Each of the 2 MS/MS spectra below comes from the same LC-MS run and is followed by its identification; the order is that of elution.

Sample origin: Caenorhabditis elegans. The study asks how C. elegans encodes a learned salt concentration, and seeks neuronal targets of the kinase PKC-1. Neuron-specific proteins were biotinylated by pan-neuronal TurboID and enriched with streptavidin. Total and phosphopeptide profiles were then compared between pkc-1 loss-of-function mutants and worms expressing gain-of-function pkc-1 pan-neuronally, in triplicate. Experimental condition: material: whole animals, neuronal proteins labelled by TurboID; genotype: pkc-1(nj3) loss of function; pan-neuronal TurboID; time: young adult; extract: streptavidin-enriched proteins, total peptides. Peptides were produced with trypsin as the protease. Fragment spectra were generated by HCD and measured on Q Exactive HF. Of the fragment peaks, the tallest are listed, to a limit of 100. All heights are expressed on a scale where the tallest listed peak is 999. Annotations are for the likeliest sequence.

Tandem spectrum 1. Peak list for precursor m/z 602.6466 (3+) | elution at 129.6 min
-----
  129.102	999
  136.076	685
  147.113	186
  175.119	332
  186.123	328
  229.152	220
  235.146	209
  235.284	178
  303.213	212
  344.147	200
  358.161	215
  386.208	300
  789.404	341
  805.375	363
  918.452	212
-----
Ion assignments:
mz,ion
175.119,y1 +R
303.213,y2 +K
789.404,y6
186.123,b2 +GK
805.375,b7
918.452,b8 +L
386.208,y6-H2O²⁺
344.147,int. DID
358.161,int. IDE
Sequences that fit:
#1 GKFDIDELVEEVEKR [good, 90%]
Monoisotopic mass: 1804.9207 Da
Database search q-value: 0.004
Order taken from the database: G1-K2, F3-E7, E10-E13

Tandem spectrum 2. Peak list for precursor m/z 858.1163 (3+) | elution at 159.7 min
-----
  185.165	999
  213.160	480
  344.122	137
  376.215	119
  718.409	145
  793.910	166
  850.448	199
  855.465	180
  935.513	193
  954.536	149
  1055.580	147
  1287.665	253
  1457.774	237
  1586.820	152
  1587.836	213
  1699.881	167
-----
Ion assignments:
mz,ion
376.215,y3 +TQK
718.409,y7
855.465,y8 +H
954.536,y9 +V
1055.580,y10 +T
1287.665,y12 +MT
1457.774,y14 +GL
1586.820,y15 +E
793.910,y15²⁺
1699.881,y16 +I
850.448,y16²⁺
935.513,y18²⁺ +GI
213.160,b2 +VI
185.165,a2
344.122,int. NDN
1587.836,y15+i
Sequences that fit:
#1 VINDNFGIIEGLMTTVHAVTATQK [good, 90%]
Monoisotopic mass: 2571.3367 Da
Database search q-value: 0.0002
Order taken from the database: V1-I2, N3-F6, G7-I8, G11-L12, M13-T14, A18-A21, T22-K24